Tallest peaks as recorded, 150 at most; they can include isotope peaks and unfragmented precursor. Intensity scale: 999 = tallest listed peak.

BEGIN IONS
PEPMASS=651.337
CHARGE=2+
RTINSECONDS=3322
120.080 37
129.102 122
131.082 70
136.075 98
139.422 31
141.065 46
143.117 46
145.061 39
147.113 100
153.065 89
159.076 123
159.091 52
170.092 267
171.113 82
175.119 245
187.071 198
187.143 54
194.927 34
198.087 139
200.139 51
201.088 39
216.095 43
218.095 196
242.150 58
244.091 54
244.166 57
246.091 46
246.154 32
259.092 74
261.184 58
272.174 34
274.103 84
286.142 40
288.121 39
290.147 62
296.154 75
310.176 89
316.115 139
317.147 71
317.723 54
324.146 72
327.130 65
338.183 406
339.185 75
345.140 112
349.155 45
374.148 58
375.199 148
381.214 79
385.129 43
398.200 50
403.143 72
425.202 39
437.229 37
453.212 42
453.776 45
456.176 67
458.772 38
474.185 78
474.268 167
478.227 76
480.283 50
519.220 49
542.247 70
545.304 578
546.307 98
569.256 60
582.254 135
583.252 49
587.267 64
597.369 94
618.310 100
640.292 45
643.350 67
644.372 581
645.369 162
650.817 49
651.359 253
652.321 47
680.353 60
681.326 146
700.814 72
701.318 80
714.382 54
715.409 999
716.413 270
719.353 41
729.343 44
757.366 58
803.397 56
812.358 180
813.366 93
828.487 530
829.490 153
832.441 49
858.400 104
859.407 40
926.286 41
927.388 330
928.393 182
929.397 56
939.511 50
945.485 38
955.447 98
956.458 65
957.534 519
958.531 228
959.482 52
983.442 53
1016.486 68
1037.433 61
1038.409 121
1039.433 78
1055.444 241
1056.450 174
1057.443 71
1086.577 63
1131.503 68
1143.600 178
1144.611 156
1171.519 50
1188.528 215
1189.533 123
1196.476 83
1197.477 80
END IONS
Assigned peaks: 175.119 is y1 | 375.199 is y3 | 474.268 is y4 | 545.304 is y5 | 644.372 is y6 | 715.409 is y7 | 828.487 is y8 | 957.534 is y9 | 1086.577 is y10 | 1143.600 is y11 | 159.076 is b2 | 216.095 is b3 | 345.140 is b4 | 474.185 is b5 | 587.267 is b6 | 757.366 is b8 | 141.065 is b2-H2O | 198.087 is b3-H2O | 327.130 is b4-H2O | 456.176 is b5-H2O | 569.256 is b6-H2O | 640.292 is b7-H2O | 131.082 is a2 | 317.147 is a4 | 143.117 is int(AV-CO) | 145.061 is int(SG) | 171.113 is int(AV) | 187.071 is int(GE) | 201.088 is int(AE) | 242.150 is int(AVA) | 259.092 is int(EE) | 274.103 is int(SGE) | 316.115 is int(GEE) | 403.143 is int(SGEE) | 546.307 is y5 isotope | 716.413 is y7 isotope | 829.490 is y8 isotope | 958.531 is y9 isotope | 1144.611 is y11 isotope
Candidate peptides:
  ASGEELAVAVAER | 99%
Mods: none | Chemical formula: C54H92N16O21 | Cleavages seen: 10 of 12 | Protein match: Retinaldehyde-binding protein 1 (RLBP1, P12271) | Protein positions: 75-87 | Species: Homo sapiens | Cleavage: one end was not made by the enzyme | Order not fixed by the main ion series: A1-S2, A11-E12

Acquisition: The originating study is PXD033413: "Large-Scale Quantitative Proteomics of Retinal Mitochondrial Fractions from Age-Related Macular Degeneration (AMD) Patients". In terms of species, the sample is from Homo sapiens. The peptides result from digestion with trypsin. Mass spectrometer: Orbitrap Fusion Lumos.